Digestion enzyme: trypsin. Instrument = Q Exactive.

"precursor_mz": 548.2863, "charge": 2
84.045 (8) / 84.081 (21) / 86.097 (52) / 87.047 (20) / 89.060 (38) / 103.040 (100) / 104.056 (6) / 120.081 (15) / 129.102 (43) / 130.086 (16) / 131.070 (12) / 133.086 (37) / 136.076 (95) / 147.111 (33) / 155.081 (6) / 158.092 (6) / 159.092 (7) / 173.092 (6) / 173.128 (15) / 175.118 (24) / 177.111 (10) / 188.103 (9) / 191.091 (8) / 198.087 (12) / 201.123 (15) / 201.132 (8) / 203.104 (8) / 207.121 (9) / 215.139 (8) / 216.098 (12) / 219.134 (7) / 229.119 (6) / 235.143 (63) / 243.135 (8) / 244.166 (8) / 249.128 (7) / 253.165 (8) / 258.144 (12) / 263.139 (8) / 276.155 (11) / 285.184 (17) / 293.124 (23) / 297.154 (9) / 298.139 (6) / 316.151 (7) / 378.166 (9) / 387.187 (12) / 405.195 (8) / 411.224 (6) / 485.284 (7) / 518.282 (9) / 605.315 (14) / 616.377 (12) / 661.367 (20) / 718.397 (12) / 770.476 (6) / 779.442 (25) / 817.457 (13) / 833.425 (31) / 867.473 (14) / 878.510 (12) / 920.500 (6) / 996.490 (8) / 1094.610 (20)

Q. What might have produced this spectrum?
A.
1. VYDLSLEEK (0.90)

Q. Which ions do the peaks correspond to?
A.
84.045 imm(E-H2O)
84.081 imm(K-NH3)
86.097 imm(L/I)
129.102 y1-H2O
130.086 y1-NH3
136.076 imm(Y)
147.111 y1
235.143 a2
258.144 y2-H2O
263.139 b2
276.155 y2
298.139 DLS-H2O internal
316.151 DLS internal
378.166 b3
387.187 y3-H2O
405.195 y3
518.282 y4
605.315 y5
718.397 y6
833.425 y7
996.490 y8